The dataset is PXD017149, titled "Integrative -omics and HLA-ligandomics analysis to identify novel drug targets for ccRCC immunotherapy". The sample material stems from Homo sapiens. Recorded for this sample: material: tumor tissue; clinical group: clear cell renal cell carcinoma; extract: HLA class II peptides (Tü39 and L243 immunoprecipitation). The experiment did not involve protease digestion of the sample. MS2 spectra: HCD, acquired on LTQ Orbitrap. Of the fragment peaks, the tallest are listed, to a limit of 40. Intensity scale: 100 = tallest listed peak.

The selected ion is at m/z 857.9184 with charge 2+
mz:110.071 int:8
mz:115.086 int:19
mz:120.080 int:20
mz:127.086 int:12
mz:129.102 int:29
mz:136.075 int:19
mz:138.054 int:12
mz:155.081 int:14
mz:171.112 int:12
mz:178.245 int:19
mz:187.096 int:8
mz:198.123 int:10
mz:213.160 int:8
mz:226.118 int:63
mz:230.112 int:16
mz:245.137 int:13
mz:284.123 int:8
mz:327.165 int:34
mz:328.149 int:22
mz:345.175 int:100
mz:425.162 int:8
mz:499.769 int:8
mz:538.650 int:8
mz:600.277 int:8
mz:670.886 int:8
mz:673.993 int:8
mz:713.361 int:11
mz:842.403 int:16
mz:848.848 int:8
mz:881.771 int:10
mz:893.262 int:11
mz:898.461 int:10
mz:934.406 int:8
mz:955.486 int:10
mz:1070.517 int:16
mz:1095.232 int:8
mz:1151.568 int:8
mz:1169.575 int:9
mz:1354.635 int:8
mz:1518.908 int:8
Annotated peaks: y3 (345.175), int(PQ) (226.118), y3-18 (327.165), y3-17 (328.149), immonium F (120.080), b8 (842.403), y2-18 (230.112), b10 (1070.517), b2 (155.081), a2 (127.086), b7 (713.361), b9 (955.486), int(PQ-28) (198.123), b11 (1169.575), b6 (600.277), b11-18 (1151.568)
Possible identities: {"GPPSNFLEIDVSNPQT": "confident"}
Mods: none; Formula: C75H115N19O27; Calculated monoisotopic mass: 1713.8210 Da; Intensity explained: 58%; Backbone bonds with an ion: 8 of 15; Protein: Sorting nexin-3 (SNX3, O60493); Protein positions: 23-38; Order not shown by the fragments: G1-P2, P3-F6, S12-N13, P14-T16